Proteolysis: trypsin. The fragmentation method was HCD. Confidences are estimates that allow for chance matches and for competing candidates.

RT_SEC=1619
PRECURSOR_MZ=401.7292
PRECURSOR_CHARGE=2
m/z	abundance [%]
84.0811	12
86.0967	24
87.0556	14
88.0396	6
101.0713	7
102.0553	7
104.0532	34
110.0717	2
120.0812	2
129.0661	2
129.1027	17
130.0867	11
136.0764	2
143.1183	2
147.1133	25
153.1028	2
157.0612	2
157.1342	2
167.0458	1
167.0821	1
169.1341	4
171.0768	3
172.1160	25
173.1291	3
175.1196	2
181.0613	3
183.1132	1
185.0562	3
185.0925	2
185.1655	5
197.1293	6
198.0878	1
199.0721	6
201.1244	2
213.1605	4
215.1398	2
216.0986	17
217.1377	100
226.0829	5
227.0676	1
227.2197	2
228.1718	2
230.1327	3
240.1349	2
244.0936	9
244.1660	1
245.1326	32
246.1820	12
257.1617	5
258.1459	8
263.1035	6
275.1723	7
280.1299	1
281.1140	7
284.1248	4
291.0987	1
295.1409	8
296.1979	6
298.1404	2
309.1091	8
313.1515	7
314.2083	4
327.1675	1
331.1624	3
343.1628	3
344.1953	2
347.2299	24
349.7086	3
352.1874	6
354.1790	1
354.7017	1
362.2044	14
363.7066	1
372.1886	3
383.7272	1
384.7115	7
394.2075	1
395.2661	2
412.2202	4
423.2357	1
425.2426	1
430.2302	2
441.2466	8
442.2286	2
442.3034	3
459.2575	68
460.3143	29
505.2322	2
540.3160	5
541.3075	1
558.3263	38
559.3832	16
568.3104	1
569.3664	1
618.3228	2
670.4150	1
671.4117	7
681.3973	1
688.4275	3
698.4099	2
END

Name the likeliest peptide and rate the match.
MIVPSQK
Confidence in the match: 0.99
Alternative assignments: -

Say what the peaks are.
- y1 +K, 147.1133
- y2 +Q, 275.1723
- y3 +S, 362.2044
- y4 +P, 459.2575
- y4^2, 230.1327
- y5 +V, 558.3263
- y6 +I, 671.4117
- b2 +MI, 245.1326
- y1-H2O, 129.1027
- y1-NH3, 130.0867
- y2-H2O, 257.1617
- y2-NH3, 258.1459
- y3-H2O, 344.1953
- y4-H2O, 441.2466
- y4-NH3, 442.2286
- y5-H2O, 540.3160
- a2, 217.1377
- internal PS-H2O, 167.0821
- internal VP-CO, 169.1341
- internal PS, 185.0925
- internal IV-CO, 185.1655
- internal VP, 197.1293
- internal SQ-H2O, 198.0878
- internal IV, 213.1605
- internal SQ, 216.0986
- internal PSQ-H2O, 295.1409
- internal PSQ, 313.1515
- internal VPSQ, 412.2202
- immonium K-NH3, 84.0811
- immonium L/I, 86.0967
- immonium Q, 101.0713
- immonium M, 104.0532